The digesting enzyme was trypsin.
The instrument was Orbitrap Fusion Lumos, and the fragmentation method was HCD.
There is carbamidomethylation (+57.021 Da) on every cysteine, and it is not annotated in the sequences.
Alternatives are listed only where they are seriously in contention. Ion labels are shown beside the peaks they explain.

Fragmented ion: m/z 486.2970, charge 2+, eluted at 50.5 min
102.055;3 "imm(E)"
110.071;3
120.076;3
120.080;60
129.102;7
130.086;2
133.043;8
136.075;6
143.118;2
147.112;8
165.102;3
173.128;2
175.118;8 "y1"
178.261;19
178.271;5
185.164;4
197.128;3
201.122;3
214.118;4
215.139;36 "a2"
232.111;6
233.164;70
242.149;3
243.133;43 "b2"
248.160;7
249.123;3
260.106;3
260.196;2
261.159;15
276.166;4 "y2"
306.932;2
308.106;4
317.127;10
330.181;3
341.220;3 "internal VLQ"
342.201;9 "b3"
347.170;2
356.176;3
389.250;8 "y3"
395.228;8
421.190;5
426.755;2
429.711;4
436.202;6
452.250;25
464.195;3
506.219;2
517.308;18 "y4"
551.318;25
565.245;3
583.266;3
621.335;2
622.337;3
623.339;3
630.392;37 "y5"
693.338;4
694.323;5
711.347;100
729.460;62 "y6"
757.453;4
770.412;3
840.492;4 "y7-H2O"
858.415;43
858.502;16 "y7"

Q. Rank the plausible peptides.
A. LEVLQLTR (0.99)

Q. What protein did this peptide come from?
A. Chromosome 6 open reading frame 136 (C6orf136, A0A2I3M916, Papio anubis), residues 394 to 401.